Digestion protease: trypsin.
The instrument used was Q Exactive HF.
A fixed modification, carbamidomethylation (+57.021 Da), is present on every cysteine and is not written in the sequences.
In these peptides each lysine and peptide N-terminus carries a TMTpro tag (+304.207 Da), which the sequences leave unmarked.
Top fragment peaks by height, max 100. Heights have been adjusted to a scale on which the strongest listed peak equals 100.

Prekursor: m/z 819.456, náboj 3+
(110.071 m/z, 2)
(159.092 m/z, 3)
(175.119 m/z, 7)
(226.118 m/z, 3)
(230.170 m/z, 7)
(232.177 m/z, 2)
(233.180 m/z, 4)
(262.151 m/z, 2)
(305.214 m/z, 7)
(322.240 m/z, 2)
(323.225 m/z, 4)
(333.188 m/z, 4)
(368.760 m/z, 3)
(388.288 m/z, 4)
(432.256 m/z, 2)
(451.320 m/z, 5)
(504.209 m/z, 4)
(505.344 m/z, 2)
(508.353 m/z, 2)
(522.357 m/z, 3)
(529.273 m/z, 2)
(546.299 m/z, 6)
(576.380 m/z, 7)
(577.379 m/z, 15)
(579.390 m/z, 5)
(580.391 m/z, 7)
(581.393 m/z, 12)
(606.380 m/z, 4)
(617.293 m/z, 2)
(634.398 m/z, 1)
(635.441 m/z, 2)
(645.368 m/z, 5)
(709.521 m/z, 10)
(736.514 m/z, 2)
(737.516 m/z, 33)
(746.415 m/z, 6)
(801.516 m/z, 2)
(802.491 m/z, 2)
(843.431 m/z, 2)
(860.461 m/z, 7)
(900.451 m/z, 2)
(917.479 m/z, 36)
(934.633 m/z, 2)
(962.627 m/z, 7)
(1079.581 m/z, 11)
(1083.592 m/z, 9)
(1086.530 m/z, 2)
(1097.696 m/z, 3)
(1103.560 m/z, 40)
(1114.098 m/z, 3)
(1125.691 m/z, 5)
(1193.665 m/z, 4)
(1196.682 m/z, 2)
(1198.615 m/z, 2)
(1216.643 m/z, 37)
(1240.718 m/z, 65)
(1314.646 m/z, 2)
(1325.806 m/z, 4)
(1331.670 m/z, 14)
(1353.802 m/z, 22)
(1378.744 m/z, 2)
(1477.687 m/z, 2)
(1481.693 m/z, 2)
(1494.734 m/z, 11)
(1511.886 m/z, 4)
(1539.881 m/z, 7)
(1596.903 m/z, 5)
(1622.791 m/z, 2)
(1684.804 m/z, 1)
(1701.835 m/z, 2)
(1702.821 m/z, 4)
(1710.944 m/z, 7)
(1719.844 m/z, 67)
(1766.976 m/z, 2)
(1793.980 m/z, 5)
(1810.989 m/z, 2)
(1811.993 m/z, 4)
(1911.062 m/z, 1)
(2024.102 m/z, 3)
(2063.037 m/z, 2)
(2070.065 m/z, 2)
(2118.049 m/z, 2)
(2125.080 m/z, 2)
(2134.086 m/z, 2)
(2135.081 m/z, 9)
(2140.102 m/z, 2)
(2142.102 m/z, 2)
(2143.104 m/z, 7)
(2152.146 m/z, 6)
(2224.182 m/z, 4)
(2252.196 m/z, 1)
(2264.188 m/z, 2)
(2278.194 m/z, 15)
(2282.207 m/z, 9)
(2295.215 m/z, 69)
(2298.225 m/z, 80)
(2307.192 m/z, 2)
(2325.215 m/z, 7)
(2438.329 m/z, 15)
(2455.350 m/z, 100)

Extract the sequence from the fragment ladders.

At charge 3+, a precursor m/z of 819.456 gives a neutral mass of 2455.346 Da.

y ladder (C-terminus first), start = water + proton (19.018):
y1 175.119: +156.101 = R
y2 262.151: +87.032 = S
y3 333.188: +71.037 = A
y4 432.256: +99.068 = V
y5 546.299: +114.043 = N
y6 645.368: +99.069 = V
y7 746.415: +101.047 = T
y8 860.461: +114.046 = N
y9 917.479: +57.018 = G
y10 1103.560: +186.081 = W
y11 1216.643: +113.083 = L/I
y12 1331.670: +115.027 = D
y13 1494.734: +163.064 = Y
y14 1622.791: +128.057 = Q
y15 1719.844: +97.053 = P
Mass difference, last y ion to MH+: 736.51 = K(+304.21) with the terminal +304.21

b ions in order from the N-terminus, measured from a proton (1.007):
b1 737.516: +736.509 = K(+304.21) with the terminal +304.21
b3 962.627: +225.111 = a gap that may be P + Q (this step gives no order)
b4 1125.691: +163.064 = Y
b5 1240.718: +115.027 = D
b6 1353.802: +113.084 = L/I
b7 1539.881: +186.079 = W
b8 1596.903: +57.022 = G
b9 1710.944: +114.041 = N
b10 1811.993: +101.049 = T
b11 1911.062: +99.069 = V

Answer: the peptide is KPQYDIWGNTVNVASR, with calculated mass 2455.347 Da. Note that the steps do not separate L from I.

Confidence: confident
Marked peaks: 159.092 [W immonium]; 175.119 [y1]; 226.118 [int(PQ)]; 262.151 [y2]; 305.214 [intact tag]; 333.188 [y3]; 432.256 [y4]; 504.209 [int(PQYD)]; 529.273 [y5-NH3]; 546.299 [y5]; 617.293 [int(PQYDI)]; 645.368 [y6]; 709.521 [a1]; 737.516 [b1]; 746.415 [y7]; 843.431 [y8-NH3]; 860.461 [y8]; 900.451 [y9-NH3]; 917.479 [y9]; 934.633 [a3]; 962.627 [b3]; 1086.530 [y10-NH3]; 1097.696 [a4]; 1103.560 [y10]; 1125.691 [b4]; 1216.643 [y11]; 1240.718 [b5]; 1314.646 [y12-NH3]; 1325.806 [a6]; 1331.670 [y12]; 1353.802 [b6]; 1494.734 [y13]; 1511.886 [a7]; 1539.881 [b7]; 1596.903 [b8]; 1622.791 [y14]; 1701.835 [y15-H2O]; 1702.821 [y15-NH3]; 1710.944 [b9]; 1719.844 [y15]; 1793.980 [b10-H2O]; 1811.993 [b10]; 1911.062 [b11]